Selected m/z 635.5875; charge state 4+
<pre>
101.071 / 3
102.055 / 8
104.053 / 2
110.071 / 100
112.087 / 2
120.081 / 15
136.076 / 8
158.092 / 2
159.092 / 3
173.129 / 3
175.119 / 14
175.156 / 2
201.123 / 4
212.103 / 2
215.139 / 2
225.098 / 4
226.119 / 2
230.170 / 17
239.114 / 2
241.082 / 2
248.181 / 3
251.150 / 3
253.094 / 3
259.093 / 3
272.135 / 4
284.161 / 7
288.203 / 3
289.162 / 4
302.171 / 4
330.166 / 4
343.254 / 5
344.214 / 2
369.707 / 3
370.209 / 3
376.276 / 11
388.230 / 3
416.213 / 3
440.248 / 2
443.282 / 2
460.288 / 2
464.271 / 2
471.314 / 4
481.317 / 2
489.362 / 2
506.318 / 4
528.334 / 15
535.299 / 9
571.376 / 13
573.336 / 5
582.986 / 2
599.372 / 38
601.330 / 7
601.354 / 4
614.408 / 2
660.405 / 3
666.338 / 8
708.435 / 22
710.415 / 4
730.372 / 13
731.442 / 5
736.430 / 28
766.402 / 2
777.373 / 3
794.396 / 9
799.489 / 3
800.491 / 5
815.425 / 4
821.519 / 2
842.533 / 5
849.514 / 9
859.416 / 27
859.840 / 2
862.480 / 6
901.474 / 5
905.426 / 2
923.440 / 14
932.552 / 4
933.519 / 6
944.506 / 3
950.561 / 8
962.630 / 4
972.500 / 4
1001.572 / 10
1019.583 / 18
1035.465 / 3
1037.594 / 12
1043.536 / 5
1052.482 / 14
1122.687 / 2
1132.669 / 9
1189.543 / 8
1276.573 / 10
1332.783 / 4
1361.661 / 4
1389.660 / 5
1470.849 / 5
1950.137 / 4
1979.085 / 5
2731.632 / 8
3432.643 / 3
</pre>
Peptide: (+229.16)-LQGAHLTSILSHEEQMFVNR (confidence 99%)
Error: -0.3 ppm
Protein match: Versican core protein (VCAN, P13611)
Residues: 3199-3218
Peak labels: y1 = 175.119; y2 = 289.162; y3 = 388.230; y4 = 535.299; y5 = 666.338; y6 = 794.396; y7 = 923.440; y8 = 1052.482; y9 = 1189.543; y10 = 1276.573; y11 = 1389.660; b1 = 343.254; b2 = 471.314; b3 = 528.334; b4 = 599.372; b5 = 736.430; b6 = 849.514; b7 = 950.561; b8 = 1037.594; y1-NH3 = 158.092; y2-NH3 = 272.135; y6-NH3 = 777.373; y7-H2O = 905.426; y8-NH3 = 1035.465; b7-H2O = 932.552; b8-H2O = 1019.583; b9-H2O = 1132.669; b11-H2O = 1332.783; a4 = 571.376; a5 = 708.435; a6 = 821.519; internal SI-CO = 173.129; internal SI = 201.123; internal LT = 215.139; internal SH = 225.098; internal EE-H2O = 241.082; internal HL = 251.150; internal EE = 259.093; internal LTS-H2O = 284.161; internal LTS = 302.171; Imm-Q = 101.071; Imm-E = 102.055; Imm-M = 104.053; Imm-H = 110.071; Imm-R-NH3 = 112.087; Imm-F = 120.081; whole tag = 230.170

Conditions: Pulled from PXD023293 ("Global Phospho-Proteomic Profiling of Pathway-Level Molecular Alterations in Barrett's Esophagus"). Sample: Homo sapiens. Sample conditions: material: esophageal biopsy; multiplexed: Barrett's esophagus, paired adjacent normal and non-Barrett's control biopsies. The sample was digested using trypsin. Instrument used: Q Exactive HF-X. Fragment m/z values are singly charged equivalents where a charge could be assigned, and as recorded otherwise.